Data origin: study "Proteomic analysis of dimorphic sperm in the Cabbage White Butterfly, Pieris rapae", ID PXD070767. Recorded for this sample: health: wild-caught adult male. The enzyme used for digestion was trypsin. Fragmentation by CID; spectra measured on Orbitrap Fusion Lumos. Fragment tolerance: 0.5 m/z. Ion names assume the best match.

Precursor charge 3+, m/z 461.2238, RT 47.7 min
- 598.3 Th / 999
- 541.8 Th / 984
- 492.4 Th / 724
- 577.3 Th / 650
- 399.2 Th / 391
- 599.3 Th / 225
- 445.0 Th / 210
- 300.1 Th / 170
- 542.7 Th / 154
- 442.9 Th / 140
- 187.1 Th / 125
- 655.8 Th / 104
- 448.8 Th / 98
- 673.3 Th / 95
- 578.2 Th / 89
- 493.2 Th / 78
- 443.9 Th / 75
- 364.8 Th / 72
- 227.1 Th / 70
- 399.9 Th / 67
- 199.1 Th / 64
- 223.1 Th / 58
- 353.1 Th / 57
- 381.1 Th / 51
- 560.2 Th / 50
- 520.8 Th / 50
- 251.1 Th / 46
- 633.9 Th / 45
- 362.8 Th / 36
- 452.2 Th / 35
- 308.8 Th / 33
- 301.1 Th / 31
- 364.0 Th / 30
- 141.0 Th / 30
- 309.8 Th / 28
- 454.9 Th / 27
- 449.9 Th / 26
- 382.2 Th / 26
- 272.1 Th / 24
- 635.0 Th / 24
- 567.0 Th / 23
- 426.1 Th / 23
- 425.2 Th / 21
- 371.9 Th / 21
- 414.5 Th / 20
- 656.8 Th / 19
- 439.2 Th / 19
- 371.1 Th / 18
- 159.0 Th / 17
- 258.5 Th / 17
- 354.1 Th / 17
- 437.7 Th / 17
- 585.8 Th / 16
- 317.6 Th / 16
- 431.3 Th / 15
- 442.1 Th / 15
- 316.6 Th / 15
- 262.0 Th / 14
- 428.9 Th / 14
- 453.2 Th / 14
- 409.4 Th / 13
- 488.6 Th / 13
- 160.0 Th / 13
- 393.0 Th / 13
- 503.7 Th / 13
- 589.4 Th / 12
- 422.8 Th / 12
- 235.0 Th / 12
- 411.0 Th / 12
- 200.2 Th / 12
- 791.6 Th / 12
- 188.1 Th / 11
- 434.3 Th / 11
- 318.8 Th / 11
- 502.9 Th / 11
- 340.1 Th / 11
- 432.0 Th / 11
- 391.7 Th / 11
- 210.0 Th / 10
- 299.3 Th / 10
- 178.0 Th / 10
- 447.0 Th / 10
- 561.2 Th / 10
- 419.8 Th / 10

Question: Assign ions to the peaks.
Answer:
448.8  y7++
492.4  y8++ +S
541.8  y9++ +V
598.3  y10++ +I
655.8  y11++ +D
187.1  b2 +AD
300.1  b3 +I
399.2  b4 +V
381.1  b4-H2O
272.1  a3

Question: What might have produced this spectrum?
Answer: ADIVSFDDKESR
Posterior probability: 99%

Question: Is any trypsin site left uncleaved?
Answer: Missed cleavage count: 1; located after K9.

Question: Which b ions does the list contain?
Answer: b2, b3 and b4.

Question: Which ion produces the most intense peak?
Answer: For m/z 598.3, the assignment is y10++: the last 10 residues (IVSFDDKESR), charge 2+.